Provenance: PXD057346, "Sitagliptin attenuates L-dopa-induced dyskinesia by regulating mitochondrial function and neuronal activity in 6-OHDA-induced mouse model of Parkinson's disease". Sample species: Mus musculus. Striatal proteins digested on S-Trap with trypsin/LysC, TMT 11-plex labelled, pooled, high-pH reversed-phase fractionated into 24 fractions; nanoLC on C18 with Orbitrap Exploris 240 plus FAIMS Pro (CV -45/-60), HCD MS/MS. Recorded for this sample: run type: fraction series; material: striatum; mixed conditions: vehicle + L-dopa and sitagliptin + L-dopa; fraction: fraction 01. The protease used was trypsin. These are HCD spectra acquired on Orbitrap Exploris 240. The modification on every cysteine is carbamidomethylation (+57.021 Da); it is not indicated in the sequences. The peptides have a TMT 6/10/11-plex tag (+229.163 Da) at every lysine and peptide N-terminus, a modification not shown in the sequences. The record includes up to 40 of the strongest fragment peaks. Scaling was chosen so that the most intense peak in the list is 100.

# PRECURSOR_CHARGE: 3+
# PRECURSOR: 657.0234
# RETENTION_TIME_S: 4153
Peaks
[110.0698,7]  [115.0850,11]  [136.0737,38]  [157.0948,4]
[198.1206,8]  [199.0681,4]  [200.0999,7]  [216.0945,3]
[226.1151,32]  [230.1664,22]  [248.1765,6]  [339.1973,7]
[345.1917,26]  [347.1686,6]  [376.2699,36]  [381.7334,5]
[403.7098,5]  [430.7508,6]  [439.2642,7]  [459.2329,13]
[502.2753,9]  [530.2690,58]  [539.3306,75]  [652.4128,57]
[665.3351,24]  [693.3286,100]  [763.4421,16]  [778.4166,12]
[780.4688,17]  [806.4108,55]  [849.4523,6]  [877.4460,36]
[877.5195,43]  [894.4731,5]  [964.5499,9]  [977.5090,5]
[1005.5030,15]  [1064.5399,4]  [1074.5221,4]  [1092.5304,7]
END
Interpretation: N[Deamidated]NAYLAQSPQLYK
Probability correct: 0.95
Mods: deamidation on N1
Precursor error: -12.1 ppm
Cleavages seen: 12 of 12
Protein match: Aspartate--tRNA ligase, cytoplasmic (Dars1, Q922B2)
Organism: Mus musculus
Stretches of unproven order: none
Fragment matches: y1 +K = 376.2699 | y2 +Y = 539.3306 | y3 +L = 652.4128 | y4 +Q = 780.4688 | y5 +P = 877.5195 | y5++ = 439.2642 | y6 +S = 964.5499 | b1 +N[Deamidated] = 345.1917 | b2 +N = 459.2329 | b3 +A = 530.2690 | b4 +Y = 693.3286 | b5 +L = 806.4108 | b6 +A = 877.4460 | b7 +Q = 1005.5030 | b8 +S = 1092.5304 | y4-NH3 = 763.4421 | y5-NH3++ = 430.7508 | b8-H2O = 1074.5221 | a3 = 502.2753 | a4 = 665.3351 | a5 = 778.4166 | a6 = 849.4523 | a7 = 977.5090 | a8 = 1064.5399 | int PQ-CO = 198.1206 | int AQ = 200.0999 | int QS = 216.0945 | int PQ = 226.1151 | int PQL = 339.1973 | immonium Y = 136.0737 | tag ion = 230.1664